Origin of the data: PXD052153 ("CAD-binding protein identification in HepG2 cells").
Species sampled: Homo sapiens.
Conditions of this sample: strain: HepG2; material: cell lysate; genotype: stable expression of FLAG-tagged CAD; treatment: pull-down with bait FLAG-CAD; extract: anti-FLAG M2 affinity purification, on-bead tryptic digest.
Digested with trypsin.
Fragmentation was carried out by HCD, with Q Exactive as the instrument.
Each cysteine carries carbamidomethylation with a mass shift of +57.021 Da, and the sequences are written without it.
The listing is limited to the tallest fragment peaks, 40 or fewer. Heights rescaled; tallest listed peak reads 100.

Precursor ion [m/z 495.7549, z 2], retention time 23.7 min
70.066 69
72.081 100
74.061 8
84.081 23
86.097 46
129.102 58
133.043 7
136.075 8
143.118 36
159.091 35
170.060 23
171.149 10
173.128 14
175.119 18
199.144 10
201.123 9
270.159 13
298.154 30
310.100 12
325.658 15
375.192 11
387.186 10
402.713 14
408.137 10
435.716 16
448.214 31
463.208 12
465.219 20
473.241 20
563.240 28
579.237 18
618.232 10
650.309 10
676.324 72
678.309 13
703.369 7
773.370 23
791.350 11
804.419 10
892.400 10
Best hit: WKIDGSER
Assignment confidence: 90%
Not ruled out: none found
Modifications: none
Precursor error: +2.2 ppm
Bonds covered: 5 of 7
Observed mass: 989.495 Da
Marked peaks:
imm(K-NH3) 84.081
imm(L/I) 86.097
imm(W) 159.091
y_1 175.119
b_2-NH3 298.154
y_7²⁺ 402.713
y_4 448.214
y_5 563.240
y_6 676.324
y_7 804.419